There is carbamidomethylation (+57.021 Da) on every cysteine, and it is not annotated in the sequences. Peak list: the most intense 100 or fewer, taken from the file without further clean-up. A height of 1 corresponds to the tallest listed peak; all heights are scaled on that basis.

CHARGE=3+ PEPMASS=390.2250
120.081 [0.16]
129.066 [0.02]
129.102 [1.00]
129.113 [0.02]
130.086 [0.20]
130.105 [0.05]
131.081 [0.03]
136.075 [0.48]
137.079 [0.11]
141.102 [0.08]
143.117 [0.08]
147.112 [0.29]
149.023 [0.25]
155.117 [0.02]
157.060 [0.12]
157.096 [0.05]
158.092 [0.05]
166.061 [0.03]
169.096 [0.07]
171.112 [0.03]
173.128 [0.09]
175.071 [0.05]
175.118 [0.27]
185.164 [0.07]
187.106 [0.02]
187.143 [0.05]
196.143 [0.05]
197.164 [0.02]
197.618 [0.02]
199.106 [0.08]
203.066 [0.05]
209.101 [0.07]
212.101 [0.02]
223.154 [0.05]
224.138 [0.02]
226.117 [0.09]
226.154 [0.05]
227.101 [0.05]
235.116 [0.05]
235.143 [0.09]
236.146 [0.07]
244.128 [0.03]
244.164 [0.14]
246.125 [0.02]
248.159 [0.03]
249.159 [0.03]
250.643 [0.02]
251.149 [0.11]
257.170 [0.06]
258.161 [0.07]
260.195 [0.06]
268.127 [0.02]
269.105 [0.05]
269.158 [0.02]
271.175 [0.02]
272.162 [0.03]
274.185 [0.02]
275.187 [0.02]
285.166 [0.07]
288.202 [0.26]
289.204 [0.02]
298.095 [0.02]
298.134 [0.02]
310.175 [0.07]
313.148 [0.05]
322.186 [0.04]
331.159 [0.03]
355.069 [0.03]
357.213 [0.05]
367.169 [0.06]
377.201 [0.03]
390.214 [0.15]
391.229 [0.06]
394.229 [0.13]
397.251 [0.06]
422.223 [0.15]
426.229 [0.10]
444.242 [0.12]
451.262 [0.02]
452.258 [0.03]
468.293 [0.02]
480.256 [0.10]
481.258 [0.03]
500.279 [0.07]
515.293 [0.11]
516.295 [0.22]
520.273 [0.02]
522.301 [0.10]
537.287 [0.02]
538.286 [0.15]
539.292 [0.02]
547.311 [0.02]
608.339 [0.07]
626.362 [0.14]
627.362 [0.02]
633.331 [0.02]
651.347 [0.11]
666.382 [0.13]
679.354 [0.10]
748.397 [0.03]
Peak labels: 147.112: y1; 260.195: y2; 397.251: y3; 468.293: y4; 626.362: y6; 203.066: b2; 331.159: b3; 444.242: b4; 272.162: b5^2+; 129.102: y1-18; 130.086: y1-17; 451.262: y4-17; 608.339: y6-18; 313.148: b3-18; 426.229: b4-18; 175.071: a2; 130.105: y1-18 13C; 627.362: y6 13C
Top hit: SDKLVGTAHLK (confidence 99%)
Monoisotopic mass: 1167.6612 Da | Matched intensity: 28% | From protein: Coiled-coil and C2 domain-containing protein 1B (Cc2d1b, Q8BRN9) | Taxon: Mus musculus | Measured neutral mass: 1167.653 Da
Likely also present: RGAHPEAYLR [z=3] - 175.118: y1; 285.166: b3; 288.202: y2; 422.223: b4; 522.301: y4; 651.347: y5; 748.397: y6

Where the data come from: The sample material stems from Mus musculus. The sample: material: male germ cells; fraction: fraction 3. The peptides come from proteins digested with trypsin. The fragmentation method was HCD, and the measurements were made on Q Exactive HF.